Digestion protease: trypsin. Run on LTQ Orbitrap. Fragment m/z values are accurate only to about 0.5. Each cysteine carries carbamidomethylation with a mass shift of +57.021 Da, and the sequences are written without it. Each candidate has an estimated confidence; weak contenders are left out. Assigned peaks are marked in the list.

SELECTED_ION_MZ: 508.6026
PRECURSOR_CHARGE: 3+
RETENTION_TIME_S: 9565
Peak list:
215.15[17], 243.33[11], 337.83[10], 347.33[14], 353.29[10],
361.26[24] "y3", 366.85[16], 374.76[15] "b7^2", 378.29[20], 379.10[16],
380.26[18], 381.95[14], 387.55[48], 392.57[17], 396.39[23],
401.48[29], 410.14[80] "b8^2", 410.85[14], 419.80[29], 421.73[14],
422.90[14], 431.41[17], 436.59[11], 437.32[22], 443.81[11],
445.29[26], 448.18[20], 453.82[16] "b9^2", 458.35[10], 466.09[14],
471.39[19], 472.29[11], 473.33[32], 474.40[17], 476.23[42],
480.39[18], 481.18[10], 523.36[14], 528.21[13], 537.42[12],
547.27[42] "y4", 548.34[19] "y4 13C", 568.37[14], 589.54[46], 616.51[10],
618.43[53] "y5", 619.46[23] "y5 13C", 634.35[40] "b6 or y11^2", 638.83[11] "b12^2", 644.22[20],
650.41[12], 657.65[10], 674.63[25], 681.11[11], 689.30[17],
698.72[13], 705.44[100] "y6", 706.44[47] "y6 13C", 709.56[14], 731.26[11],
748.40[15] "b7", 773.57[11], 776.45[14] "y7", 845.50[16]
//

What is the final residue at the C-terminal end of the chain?
Lysine [K].

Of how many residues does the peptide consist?
It contains 14 residues.

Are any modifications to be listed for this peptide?
None.

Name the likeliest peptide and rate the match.
AGKVDYNASAWLTK - 99%

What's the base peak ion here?
m/z 705.44 is identified as y6, representing the last 6 residues (SAWLTK), charge 1+.

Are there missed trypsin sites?
After K3; 1 in total.

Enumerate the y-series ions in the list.
y3, y4, y5, y6 and y7.